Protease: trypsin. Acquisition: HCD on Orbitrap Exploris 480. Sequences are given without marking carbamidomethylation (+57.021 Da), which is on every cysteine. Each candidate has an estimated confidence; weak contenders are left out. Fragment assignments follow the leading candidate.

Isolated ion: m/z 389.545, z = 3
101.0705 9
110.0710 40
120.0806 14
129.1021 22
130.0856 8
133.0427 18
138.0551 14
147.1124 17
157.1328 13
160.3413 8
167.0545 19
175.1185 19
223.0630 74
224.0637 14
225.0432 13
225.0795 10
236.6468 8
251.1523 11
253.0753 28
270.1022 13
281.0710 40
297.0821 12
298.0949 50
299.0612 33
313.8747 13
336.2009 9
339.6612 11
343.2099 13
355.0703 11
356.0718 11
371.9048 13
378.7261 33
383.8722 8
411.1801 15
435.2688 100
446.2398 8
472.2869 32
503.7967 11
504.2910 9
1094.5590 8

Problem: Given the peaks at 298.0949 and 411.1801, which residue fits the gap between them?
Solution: They sit 113.0852 apart, and that matches leucine or isoleucine (L/I) (residue mass 113.0841).

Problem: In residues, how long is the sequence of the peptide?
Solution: The peptide has 10 residues.

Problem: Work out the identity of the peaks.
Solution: 175.12: y_1+ | 472.29: y_4+ | 236.65: y_4++ | 343.21: y_6++ | 378.73: y_7++ | 435.27: y_8++ | 503.80: y_9++ | 336.20: y_9+++ | 298.09: b_2+ | 411.18: b_3+ | 339.66: b_6-NH3++ | 133.04: a_1+ | 270.10: a_2+ | 383.87: p-NH3+++ | 110.07: imm(H)

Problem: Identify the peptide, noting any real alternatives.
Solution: CHLAGRPISR
ID confidence: firm